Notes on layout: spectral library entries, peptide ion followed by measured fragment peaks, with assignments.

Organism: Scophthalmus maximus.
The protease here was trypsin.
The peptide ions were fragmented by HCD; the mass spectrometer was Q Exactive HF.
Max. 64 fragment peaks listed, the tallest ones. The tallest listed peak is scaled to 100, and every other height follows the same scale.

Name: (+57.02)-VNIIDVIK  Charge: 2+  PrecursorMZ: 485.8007
110.071	5	?
120.081	8	?
129.102	100	a1
130.087	5	y1-NH3
132.076	2	?
136.076	9	?
147.113	9	y1
159.113	5	?
173.129	3	?
175.119	4	?
184.109	9	?
198.126	5	?
225.969	4	?
226.119	10	?
228.135	5	int. NI
245.352	2	?
249.160	3	?
250.162	3	?
260.198	6	y2
271.140	19	b2
294.182	3	?
328.187	5	int. IDV
339.203	2	?
342.201	5	int. IID
359.265	7	y3
384.225	4	b3
407.266	6	?
441.270	8	int. IIDV
452.280	3	?
456.246	4	int. NIID
474.293	19	y4
555.312	4	?
587.374	20	y5
588.370	3	?
612.336	2	b5
617.342	3	?
700.459	27	y6
730.428	4	?
785.410	3	?
797.479	11	y7-NH3
809.483	3	?
814.501	28	y7
826.496	3	?
998.048	2	?
Estimated probability: 0.85